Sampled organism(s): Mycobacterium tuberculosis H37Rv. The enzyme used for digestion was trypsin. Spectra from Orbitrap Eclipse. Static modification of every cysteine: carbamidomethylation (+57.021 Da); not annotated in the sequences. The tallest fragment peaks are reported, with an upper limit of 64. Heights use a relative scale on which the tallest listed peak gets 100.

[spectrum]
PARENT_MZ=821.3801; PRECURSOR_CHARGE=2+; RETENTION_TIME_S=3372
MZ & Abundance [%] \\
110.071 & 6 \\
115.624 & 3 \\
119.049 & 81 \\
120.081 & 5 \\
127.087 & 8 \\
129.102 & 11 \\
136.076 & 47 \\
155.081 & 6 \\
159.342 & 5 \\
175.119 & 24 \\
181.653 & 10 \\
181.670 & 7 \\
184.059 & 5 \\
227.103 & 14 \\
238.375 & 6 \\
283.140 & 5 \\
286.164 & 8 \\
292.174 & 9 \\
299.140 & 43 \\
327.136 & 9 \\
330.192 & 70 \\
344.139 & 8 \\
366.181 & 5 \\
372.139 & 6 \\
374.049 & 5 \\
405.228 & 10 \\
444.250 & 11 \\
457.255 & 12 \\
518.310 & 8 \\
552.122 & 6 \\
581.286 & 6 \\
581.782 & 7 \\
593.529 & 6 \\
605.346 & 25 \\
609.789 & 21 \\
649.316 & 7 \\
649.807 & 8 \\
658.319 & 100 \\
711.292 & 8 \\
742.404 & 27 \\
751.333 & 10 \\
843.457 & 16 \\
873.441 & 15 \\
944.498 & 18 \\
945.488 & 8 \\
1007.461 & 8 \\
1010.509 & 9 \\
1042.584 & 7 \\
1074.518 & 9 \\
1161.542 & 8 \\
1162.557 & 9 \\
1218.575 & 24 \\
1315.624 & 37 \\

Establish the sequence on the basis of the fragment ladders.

Given a precursor m/z of 821.3801 and a charge of 2+, the neutral mass equals 1640.746 Da.

y ladder, starting at 19.018 for water plus a proton, read from the C-terminus:
y1 175.119: +156.101 = R
y3 405.228: +230.109 = a gap, perhaps E + T, or M + V
y4 518.310: +113.082 = L/I
y5 605.346: +87.036 = S
y6 742.404: +137.058 = H
y7 843.457: +101.053 = T
y8 944.498: +101.041 = T
y10 1161.542: +217.044 = a gap, perhaps C(+57.02) + G
y11 1218.575: +57.033 = G
y12 1315.624: +97.049 = P
From the last y ion to the intact peptide (MH+): 326.13 = tentatively Y + Y

Sequence with mass gaps: [326.13]PG[217.044]TTHSL[230.109]R. L is written for L/I.

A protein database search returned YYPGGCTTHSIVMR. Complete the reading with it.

Gap 326.13 -> YY (326.127)
Gap 217.044 -> GC[+57.0215] (217.052)
Gap 230.109 -> VM (230.109)
Calculated mass 1640.744 Da; observed 1640.746 Da.

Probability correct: 99%
Ions assigned: 658.319 -> y12++, 136.076 -> immonium Y, 299.140 -> a2, 1315.624 -> y12, 742.404 -> y6, 605.346 -> y5, 1218.575 -> y11, 175.119 -> y1, 609.789 -> y11++, 944.498 -> y8, 843.457 -> y7, 405.228 -> y3, 327.136 -> b2, 649.807 -> y12-NH3++, 127.087 -> internal PG-CO, 1161.542 -> y10, 518.310 -> y4, 649.316 -> y12-H2O++, 581.286 -> y10++, 155.081 -> internal PG, 110.071 -> immonium H